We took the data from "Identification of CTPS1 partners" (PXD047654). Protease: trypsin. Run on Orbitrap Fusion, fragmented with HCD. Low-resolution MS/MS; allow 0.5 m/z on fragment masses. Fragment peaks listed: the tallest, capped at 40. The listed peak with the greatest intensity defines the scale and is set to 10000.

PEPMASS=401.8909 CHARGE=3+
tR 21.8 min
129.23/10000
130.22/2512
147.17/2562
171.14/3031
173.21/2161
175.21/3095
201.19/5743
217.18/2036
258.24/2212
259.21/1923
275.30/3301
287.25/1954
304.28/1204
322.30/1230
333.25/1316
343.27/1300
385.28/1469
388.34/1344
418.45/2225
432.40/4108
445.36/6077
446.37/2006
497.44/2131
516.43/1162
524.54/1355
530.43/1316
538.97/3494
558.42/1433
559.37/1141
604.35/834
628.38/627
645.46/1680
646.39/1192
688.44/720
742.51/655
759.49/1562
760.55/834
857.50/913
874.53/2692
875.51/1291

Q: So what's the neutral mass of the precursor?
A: With 1.00728 as the proton mass, (m/z − 1.00728) × 3 = 1202.651 Da.

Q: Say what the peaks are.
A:
| m/z | ion |
|---|---|
| 129.23 | y_1-18 |
| 147.17 | y_1 |
| 217.18 | b_2 |
| 258.24 | y_2-17 |
| 275.30 | y_2 |
| 388.34 | y_3 |
| 445.36 | y_4 |
| 446.37 | y_4+i |
| 558.42 | y_5 |
| 645.46 | y_6 |
| 742.51 | y_7-17 |
| 759.49 | y_7 or b_7 |
| 857.50 | y_8-17 |
| 874.53 | y_8 |
| 875.51 | y_8+i |

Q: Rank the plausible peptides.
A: TDLDNSIGIKK (high, 99%)

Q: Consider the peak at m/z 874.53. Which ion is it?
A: The peak at m/z 874.53 belongs to y_8, i.e. the last 8 residues (DNSIGIKK), charge 1+.

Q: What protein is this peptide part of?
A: ESF1 homolog (ESF1, Q9H501), residues 129 to 139.

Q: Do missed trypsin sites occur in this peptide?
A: Number missed: 1, directly after K10.

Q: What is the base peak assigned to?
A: Peak m/z 129.23 -> y_1-18: the last residue (K), charge 1+ after loss of water.